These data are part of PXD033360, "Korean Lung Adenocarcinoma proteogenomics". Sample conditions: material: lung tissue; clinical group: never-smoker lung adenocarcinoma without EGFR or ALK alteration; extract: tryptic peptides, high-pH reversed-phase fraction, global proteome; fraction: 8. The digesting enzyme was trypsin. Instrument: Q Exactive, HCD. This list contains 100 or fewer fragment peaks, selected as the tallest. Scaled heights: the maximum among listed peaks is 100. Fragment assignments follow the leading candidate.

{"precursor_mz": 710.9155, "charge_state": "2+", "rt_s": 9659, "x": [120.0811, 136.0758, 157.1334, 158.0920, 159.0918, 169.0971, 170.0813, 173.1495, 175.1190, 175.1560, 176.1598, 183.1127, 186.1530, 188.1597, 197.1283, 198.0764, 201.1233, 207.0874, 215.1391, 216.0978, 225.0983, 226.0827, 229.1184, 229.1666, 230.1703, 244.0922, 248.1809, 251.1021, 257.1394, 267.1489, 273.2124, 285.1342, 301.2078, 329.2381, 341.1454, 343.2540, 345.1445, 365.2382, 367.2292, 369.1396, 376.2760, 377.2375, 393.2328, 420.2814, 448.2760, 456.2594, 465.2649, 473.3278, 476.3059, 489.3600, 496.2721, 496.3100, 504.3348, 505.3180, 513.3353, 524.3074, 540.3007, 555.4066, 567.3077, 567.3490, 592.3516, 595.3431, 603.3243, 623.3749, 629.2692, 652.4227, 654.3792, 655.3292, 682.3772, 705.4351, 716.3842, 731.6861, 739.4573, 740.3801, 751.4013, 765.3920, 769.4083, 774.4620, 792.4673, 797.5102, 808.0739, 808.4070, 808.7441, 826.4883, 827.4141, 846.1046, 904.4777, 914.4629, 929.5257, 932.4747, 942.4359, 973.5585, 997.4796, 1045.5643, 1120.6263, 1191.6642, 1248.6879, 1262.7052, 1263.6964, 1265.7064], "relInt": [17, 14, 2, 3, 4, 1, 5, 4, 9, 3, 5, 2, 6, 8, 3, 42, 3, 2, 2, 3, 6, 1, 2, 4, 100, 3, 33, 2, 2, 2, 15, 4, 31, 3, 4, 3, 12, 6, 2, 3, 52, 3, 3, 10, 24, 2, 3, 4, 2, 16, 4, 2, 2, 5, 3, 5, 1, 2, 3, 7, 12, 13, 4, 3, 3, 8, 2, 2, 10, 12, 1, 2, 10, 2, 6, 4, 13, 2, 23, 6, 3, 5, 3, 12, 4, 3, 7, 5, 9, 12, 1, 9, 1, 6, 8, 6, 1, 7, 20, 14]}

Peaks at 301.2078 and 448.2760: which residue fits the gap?
A gap of 147.0682 fits phenylalanine (F), residue mass 147.0684.

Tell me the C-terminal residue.
Lysine [K].

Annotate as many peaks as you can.
ion	m/z
y1	376.2760
y2	489.3600
y3	652.4227
y4	739.4573
y5	826.4883
y6	973.5585
y7	1120.6263
b1	301.2078
b2	448.2760
b3	595.3431
b4	682.3772
b5	769.4083
b6	932.4747
b7	1045.5643
b5-H2O	751.4013
b6-H2O	914.4629
a1	273.2124
a2	420.2814
a3	567.3490
a4	654.3792
a6	904.4777
imm F	120.0811
imm Y	136.0758
cleaved tag	230.1703

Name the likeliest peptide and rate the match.
[TMT6plex]-AFFSSYLK[TMT6plex]
Posterior probability: 99%

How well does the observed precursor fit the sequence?
The calculated m/z is 710.9157, so the error is -0.2 ppm.